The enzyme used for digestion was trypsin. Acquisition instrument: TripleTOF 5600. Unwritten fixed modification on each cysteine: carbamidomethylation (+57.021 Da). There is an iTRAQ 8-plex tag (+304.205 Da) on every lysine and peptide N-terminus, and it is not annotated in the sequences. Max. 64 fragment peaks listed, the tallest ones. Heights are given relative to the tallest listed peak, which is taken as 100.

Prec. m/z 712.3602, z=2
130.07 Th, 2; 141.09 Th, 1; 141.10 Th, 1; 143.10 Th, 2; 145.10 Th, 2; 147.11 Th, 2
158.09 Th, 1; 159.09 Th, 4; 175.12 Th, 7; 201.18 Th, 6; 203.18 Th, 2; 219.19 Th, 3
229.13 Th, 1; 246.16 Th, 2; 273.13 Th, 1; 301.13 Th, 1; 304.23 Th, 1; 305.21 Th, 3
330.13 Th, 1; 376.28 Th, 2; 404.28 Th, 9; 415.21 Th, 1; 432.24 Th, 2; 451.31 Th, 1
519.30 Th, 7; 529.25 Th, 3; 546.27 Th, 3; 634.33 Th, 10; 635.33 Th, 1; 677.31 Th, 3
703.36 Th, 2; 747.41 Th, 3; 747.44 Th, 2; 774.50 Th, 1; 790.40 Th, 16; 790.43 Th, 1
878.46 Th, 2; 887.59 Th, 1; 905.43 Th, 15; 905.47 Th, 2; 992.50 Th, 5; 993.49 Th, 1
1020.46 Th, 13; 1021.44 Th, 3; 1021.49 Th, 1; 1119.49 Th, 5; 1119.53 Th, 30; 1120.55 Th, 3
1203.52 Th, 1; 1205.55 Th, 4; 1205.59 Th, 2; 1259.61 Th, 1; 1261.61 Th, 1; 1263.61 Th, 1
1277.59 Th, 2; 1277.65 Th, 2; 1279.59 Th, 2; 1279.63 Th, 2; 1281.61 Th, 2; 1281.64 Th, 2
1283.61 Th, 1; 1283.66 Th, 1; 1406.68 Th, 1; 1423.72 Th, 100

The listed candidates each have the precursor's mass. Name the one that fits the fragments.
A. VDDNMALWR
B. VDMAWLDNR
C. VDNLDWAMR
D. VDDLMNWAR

Answer D: VDDLMNWAR. b and y ions matched: 7 for A, 6 for B, 5 for C and 14 for D.

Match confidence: 99%
Assignments: y1-NH3 at 158.09 | immonium W at 159.09 | y1 at 175.12 | y2-NH3 at 229.13 | y2 at 246.16 | a1 at 376.28 | b1 at 404.28 | y3-NH3 at 415.21 | y3 at 432.24 | b2 at 519.30 | y4-NH3 at 529.25 | y4 at 546.27 | b3 at 634.33 | y5 at 677.31 | parent-H2O^2+ at 703.36 | b4 at 747.41 | y6 at 790.40 | b5 at 878.46 | y7 at 905.43 | b6 at 992.50 | y8 at 1020.46 | parent at 1423.72